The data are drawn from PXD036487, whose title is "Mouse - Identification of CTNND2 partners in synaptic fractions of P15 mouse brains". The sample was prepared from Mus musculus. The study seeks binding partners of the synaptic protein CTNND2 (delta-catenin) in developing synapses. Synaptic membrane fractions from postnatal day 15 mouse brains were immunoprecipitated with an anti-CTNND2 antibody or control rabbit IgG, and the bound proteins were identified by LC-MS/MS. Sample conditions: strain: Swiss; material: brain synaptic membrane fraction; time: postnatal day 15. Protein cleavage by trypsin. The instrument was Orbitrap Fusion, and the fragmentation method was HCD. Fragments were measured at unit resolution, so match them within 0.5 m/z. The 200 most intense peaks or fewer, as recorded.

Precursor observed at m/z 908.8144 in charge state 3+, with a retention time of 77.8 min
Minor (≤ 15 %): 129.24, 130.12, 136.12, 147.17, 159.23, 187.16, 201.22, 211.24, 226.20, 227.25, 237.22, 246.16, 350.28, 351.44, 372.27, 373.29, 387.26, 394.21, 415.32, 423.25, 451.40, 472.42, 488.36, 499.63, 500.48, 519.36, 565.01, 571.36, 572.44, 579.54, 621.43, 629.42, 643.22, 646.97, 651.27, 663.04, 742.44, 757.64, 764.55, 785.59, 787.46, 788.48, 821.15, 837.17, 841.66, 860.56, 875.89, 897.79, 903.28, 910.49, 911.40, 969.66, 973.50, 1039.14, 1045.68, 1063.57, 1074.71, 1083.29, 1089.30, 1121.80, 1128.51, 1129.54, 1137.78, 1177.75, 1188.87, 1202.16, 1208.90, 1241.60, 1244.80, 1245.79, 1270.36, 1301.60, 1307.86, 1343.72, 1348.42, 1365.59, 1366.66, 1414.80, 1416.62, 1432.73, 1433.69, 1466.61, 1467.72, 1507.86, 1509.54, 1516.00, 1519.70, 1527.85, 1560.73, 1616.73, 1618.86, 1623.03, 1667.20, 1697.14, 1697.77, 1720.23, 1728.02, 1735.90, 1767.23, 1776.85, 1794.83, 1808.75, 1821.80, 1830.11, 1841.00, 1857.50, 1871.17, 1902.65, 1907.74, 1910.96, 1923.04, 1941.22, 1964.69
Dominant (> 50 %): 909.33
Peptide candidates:
  VHITHEVSSLDTLHALIAHMFPQK - 0.90
Modified residues: none; Elemental formula: C123H194N34O34S; Calculated monoisotopic mass: 2723.4217 Da; Precursor error: -0.1 ppm; Intensity explained: 24%; Bond coverage: 11 of 23; Source protein: SRC kinase signaling inhibitor 1 (Srcin1, Q9QWI6); Organism: Mus musculus; Measured neutral mass: 2723.421 Da
Peak assignments: y1-H2O = 129.24, y1 = 147.17, b4++ = 226.20, b2 = 237.22, b3 = 350.28, b3 isotope = 351.44, y3 = 372.27, y3 isotope = 373.29, y6++ = 394.21, a4 = 423.25, b4 = 451.40, y4 = 519.36, b12-H2O++ = 651.27, b14++ = 785.59, y6 = 787.46, y6 isotope = 788.48, b15++ = 821.15, y23+++ = 875.89, b18++ = 969.66, y20++ = 1137.78, y22++ = 1244.80, b12-H2O = 1301.60, b13-H2O = 1414.80, b13 = 1432.73, b13 isotope = 1433.69, b15-H2O = 1623.03